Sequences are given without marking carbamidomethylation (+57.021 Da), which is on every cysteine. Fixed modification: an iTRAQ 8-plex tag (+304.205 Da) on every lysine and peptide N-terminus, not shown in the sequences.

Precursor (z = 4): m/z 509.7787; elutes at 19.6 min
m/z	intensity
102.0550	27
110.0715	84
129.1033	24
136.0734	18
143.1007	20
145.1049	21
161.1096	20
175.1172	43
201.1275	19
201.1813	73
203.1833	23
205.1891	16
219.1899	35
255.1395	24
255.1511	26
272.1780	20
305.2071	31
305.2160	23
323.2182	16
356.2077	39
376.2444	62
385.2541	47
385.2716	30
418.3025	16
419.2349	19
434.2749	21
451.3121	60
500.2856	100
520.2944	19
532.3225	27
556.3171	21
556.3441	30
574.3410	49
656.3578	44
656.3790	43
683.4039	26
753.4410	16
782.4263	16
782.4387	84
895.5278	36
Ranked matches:
* APTHAILNEEGVDLPR | 0.99
Modifications: only the fixed ones | Formula: C82[13C]7H146N25[15N]O28 | Monoisotopic mass: 2035.1005 Da | Explained intensity: 55% | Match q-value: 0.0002 | Measured neutral mass: 2035.086 Da | Order not fixed by the main ion series: L7-E10, G11-V12
Assigned peaks: 102.0550 (Imm-E), 110.0715 (Imm-H), 175.1172 (y1), 255.1395 (y2-NH3), 272.1780 (y2), 305.2160 (tag ion), 356.2077 (b4^2), 376.2444 (b1), 385.2541 (y3), 500.2856 (y4), 520.2944 (internal-PTHAI), 556.3441 (b3-H2O), 574.3410 (b3), 656.3790 (y6), 782.4263 (y14^2), 782.4387 (b5), 895.5278 (b6)

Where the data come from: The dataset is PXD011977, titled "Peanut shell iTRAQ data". The sample derives from Arachis hypogaea. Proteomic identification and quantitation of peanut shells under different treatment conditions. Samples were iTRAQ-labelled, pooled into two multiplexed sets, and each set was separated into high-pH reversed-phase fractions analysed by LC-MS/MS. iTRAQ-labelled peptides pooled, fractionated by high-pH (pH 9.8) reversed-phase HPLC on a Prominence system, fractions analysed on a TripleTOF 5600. Experimental condition: run type: fraction series; material: shell; extract: high-pH reversed-phase peptide fraction; itraq channels: mixed treatment conditions. The peptides come from proteins digested with trypsin. MS instrument: TripleTOF 5600.